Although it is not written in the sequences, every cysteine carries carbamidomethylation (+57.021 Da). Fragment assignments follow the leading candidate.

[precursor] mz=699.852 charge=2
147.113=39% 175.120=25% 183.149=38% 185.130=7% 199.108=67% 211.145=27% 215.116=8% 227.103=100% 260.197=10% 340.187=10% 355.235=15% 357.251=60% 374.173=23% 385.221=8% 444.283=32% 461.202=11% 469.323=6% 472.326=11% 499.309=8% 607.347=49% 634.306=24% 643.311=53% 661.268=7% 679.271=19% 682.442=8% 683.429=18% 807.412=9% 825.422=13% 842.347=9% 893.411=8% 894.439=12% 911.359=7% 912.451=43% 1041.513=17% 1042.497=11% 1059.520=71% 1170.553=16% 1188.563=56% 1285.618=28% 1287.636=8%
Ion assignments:
147.113	y1
260.197	y2
357.251	y3
444.283	y4
607.347	y5
825.422	y6
912.451	y7
1059.520	y8
1188.563	y9
1285.618	y10
643.311	y10^2+
211.145	b2
340.187	b3
807.412	y6-H2O
894.439	y7-H2O
1041.513	y8-H2O
1042.497	y8-NH3
1170.553	y9-H2O
634.306	y10-H2O^2+
183.149	a2
199.108	int(PE-CO)
227.103	int(PE)
374.173	int(PEF)
461.202	int(PEFS)
679.271	int(PEFSW(diox))
Assignment: IPEFSW(diox)YSPIK
Estimated confidence: 90%
Modifications: dioxidation on W6 | Molecular formula: C68H95N13O19 | Monoisotopic mass: 1397.6867 Da

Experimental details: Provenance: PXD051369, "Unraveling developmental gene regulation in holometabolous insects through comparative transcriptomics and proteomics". Sample origin: Bombyx mori. Conditions of this sample: material: whole animal; time: pupa, day 3 post-pupation; stage: pupa. Cleavage enzyme: trypsin. Spectra from Orbitrap Exploris 480, fragmentation method HCD.